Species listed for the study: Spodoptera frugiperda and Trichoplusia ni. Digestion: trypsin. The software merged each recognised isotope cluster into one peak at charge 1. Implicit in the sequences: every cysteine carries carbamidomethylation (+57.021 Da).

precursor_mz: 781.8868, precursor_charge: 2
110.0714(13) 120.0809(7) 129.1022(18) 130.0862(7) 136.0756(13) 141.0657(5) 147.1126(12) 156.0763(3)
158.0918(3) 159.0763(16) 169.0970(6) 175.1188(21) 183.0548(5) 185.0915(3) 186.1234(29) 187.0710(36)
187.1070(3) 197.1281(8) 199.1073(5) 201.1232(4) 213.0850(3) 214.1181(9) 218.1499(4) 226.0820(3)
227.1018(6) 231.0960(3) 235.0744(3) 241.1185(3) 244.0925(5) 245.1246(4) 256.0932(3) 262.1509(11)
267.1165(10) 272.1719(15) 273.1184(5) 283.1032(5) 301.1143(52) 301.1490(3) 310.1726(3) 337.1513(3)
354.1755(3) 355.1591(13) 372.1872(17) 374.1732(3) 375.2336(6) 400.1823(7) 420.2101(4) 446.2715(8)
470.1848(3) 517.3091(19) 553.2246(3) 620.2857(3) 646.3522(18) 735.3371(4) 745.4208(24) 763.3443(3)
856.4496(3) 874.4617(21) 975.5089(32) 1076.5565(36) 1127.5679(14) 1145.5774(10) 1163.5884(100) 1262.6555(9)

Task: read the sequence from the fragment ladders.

The precursor ion at m/z 781.8868 carries charge 2+, so its neutral mass is 1561.759 Da.

y ladder, starting at 19.018 for water plus a proton, read from the C-terminus:
y1 175.1188: +156.1010 = R
y2 262.1509: +87.0321 = S
y3 375.2336: +113.0827 = L/I
y4 446.2715: +71.0379 = A
y5 517.3091: +71.0376 = A
y6 646.3522: +129.0431 = E
y7 745.4208: +99.0686 = V
y8 874.4617: +129.0409 = E
y9 975.5089: +101.0472 = T
y10 1076.5565: +101.0476 = T
y11 1163.5884: +87.0319 = S
y12 1262.6555: +99.0671 = V
Beyond the last y ion, up to the whole peptide (MH+): 300.11 = a gap that fits H + Y, or N + W (order open)

Start at 1.007 (a proton) and follow the b series from the N-terminus:
b(n) 187.0710: +186.0637 = a gap that fits W, or A + D, or E + G (order open)
b(n) 301.1143: +114.0433 = N
b(n) 400.1823: +99.0680 = V

These singly charged ions give only part of the sequence: [gap 186.0637]NVSTTEVEAALSR. Any L could be I.

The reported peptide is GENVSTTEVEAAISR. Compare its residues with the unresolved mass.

186.0637 Da is GE, whose residues add up to 186.064.
Peptide mass: 1561.758 Da (calculated).

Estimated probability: 99%
Matched peaks:
* 1163.5884 = y11
* 301.1143 = b3
* 1076.5565 = y10
* 187.0710 = b2
* 975.5089 = y9
* 186.1234 = internal-NV-CO
* 745.4208 = y7
* 175.1188 = y1
* 874.4617 = y8
* 517.3091 = y5
* 646.3522 = y6
* 372.1872 = a4
* 159.0763 = a2
* 262.1509 = y2
* 1145.5774 = y11-H2O
* 1262.6555 = y12
* 214.1181 = internal-NV
* 446.2715 = y4
* 400.1823 = b4
* 375.2336 = y3
* 169.0970 = internal-VS-H2O
* 273.1184 = a3
* 244.0925 = internal-EN
* 283.1032 = b3-H2O
* 201.1232 = internal-IS
* 245.1246 = y2-NH3
* 226.0820 = internal-EN-H2O
* 470.1848 = b5-NH3
* 301.1490 = internal-NVS
* 856.4496 = y8-H2O
* 158.0918 = y1-NH3
* 213.0850 = internal-TE-H2O
* 187.1070 = internal-VS
* 231.0960 = internal-TE